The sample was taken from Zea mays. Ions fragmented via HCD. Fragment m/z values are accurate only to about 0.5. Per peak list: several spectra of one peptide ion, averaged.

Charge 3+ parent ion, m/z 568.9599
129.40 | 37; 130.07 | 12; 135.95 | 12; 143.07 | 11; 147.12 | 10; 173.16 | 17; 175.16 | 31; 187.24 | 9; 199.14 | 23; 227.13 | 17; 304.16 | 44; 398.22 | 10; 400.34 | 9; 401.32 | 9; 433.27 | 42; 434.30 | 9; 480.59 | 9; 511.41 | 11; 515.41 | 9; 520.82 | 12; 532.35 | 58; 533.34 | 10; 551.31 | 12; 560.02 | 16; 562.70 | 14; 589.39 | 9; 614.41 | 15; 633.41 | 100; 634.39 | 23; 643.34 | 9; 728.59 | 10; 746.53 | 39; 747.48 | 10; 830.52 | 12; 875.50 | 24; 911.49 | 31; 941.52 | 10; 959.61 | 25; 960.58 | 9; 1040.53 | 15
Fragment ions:
ion	m/z
y1 +R	175.16
y2 +E	304.16
y3 +E	433.27
y4 +V	532.35
y5 +T	633.41
y6 +L	746.53
y7 +E	875.50
b4	400.34
b6 +VD	614.41
b8 +SE	830.52
b9 +E	959.61
b9^2	480.59
y4-NH3	515.41
b9-H2O	941.52
y3 13C	434.30
y4 13C	533.34
y5 13C	634.39
y6 13C	747.48
b9 13C	960.58
ID: VAKTVDSEELTVEER
Certainty: almost certain, 99%
Mods: none
Elemental formula: C71H121N19O29
Calculated mass: 1703.8578 Da